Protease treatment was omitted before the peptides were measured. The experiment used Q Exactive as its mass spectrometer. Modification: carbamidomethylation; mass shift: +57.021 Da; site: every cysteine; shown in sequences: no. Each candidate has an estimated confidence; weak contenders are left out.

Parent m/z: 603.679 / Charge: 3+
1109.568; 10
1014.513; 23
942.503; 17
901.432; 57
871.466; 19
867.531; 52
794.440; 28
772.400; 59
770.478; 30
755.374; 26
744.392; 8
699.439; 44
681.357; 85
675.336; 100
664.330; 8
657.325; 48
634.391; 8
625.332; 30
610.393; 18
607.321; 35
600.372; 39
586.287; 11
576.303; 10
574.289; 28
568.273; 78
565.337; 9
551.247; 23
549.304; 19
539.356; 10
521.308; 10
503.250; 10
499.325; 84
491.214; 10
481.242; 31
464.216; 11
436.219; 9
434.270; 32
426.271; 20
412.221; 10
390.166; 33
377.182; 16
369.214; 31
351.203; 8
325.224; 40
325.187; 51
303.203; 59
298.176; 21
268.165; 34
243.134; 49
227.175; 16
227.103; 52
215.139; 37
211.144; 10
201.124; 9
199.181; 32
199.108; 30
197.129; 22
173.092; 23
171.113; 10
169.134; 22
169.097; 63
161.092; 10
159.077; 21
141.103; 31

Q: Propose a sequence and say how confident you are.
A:
- NPLNSVFVAPAVTPVKGV (confidence 0.99)

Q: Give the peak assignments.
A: 499.33 is y5; 303.20 is y3; 772.40 is b7; 867.53 is y9; 325.19 is b3; 699.44 is y7; 325.22 is int PVK; 600.37 is y6; 607.32 is b6-H2O; 268.17 is int VAP; 434.27 is y9++; 369.21 is int PAVT; 770.48 is y8; 625.33 is b6; 755.37 is b7-NH3; 298.18 is int VTP; 426.27 is int TPVK; 871.47 is b8; 942.50 is b9; 412.22 is int PLNS; 565.34 is int PAVTPV

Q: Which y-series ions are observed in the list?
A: y3, y5, y6, y7, y8 and y9.

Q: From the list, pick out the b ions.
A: b3, b6, b7, b8 and b9.

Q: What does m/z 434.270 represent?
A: Identity of m/z 434.270: y9++ - the last 9 residues (PAVTPVKGV), charge 2+.

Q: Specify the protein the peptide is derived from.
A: Cyclic GMP-AMP phosphodiesterase SMPDL3A (Smpdl3a, P70158, Mus musculus), residues 305 to 322.